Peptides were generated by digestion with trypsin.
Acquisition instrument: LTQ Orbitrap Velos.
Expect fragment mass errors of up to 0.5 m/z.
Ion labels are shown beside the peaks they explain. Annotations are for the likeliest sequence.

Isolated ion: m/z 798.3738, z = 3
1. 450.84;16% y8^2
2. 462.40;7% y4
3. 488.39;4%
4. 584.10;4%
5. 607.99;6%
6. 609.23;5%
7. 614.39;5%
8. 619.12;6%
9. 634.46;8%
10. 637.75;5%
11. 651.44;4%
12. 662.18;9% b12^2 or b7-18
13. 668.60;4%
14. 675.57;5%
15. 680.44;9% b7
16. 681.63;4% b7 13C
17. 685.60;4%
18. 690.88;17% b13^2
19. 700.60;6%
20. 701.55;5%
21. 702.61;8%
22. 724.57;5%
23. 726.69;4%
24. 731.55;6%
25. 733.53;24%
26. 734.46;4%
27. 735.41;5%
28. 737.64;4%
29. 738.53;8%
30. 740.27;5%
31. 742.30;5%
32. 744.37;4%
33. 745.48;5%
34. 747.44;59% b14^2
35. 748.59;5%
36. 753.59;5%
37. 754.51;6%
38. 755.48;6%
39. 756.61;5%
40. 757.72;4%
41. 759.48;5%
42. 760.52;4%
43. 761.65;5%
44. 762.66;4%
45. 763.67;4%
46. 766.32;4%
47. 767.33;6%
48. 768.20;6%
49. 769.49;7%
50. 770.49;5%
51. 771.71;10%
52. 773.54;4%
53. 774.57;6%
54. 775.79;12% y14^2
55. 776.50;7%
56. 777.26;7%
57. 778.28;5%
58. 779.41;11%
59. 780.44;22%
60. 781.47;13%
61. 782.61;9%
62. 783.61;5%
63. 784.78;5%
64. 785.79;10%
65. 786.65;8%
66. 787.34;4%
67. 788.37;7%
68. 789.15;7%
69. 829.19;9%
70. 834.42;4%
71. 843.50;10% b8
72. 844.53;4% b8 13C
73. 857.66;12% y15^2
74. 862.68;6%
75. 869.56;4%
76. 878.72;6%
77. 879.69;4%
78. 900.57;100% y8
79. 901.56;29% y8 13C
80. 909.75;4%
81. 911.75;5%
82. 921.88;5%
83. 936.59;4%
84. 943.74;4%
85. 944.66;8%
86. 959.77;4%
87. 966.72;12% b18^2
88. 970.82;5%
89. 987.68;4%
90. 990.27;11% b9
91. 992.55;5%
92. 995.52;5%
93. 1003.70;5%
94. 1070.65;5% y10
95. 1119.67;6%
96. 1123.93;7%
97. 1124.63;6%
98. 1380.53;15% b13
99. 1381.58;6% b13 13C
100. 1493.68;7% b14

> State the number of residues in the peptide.
22 residues long.

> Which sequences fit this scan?
VSGGSYEYFEGM(+15.99)GLPDLISEVK
Estimated confidence: 0.99

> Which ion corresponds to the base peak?
The peak at m/z 900.57 is the ion y8, which here means the last 8 residues (PDLISEVK), charge 1+.

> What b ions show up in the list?
b7, b8, b9, b13, b14 and b18.

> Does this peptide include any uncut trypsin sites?
No missed cleavages.

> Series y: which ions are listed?
y4, y8, y10, y14 and y15.